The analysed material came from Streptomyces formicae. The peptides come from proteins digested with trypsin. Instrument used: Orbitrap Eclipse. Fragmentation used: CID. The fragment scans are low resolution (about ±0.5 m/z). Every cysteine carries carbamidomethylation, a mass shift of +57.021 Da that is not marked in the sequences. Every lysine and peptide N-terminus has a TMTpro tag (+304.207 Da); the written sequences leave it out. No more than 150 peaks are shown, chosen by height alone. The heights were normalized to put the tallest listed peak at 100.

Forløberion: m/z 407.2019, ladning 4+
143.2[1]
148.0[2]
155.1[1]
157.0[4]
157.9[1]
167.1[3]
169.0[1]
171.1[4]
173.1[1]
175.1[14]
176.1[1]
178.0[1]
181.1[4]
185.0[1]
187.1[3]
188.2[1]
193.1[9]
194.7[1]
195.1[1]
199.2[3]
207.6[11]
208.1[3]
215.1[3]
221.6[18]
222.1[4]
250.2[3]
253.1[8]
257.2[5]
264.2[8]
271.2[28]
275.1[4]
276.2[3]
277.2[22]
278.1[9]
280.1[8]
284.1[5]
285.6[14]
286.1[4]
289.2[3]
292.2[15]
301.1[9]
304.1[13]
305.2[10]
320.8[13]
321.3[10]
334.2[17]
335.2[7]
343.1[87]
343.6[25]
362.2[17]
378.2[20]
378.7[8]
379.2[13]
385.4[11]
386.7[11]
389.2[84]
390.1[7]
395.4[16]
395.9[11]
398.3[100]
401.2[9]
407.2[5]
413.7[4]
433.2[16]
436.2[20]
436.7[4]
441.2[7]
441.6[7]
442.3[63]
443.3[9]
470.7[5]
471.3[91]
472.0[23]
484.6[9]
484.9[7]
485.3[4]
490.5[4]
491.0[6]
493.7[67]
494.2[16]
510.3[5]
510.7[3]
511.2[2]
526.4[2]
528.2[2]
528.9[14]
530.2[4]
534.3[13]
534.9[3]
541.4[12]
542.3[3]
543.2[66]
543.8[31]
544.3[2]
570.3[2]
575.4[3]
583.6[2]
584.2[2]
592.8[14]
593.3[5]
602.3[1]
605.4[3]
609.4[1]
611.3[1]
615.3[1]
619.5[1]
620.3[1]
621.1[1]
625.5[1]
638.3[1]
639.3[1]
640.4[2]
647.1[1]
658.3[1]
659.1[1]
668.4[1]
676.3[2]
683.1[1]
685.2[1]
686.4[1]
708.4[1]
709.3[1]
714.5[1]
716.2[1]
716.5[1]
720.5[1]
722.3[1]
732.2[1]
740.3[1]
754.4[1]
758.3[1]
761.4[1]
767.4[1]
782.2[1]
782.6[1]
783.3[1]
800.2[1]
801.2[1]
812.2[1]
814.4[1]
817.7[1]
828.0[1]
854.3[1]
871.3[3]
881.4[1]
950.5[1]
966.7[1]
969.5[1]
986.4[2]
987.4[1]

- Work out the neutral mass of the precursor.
  1624.778 Da, calculated as (m/z − 1.00728) × 4.

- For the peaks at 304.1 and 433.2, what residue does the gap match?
  It works out to 129.1, which fits glutamate (E) (residue mass 129.0).

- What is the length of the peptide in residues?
  11 residues long.

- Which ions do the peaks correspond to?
  175.1	y1
221.6	b1^2+
271.2	b2^2+
304.1	y2
320.8	b3^2+
343.1	y5^2+
378.2	b4^2+
413.7	b5^2+
433.2	y3
436.2	y7^2+
442.3	b1
443.3	b1 M+1
471.3	b6^2+
493.7	y8^2+
528.9	b7^2+
541.4	b2
542.3	b2 M+1
543.2	y9^2+
570.3	y4
592.8	y10^2+
871.3	y7

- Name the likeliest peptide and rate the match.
  HVVDADDHEER
Assignment confidence: confident

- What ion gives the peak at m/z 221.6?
  The peak at m/z 221.6 belongs to b1^2+, i.e. the first residue (H), charge 2+.

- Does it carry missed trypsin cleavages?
  No missed sites.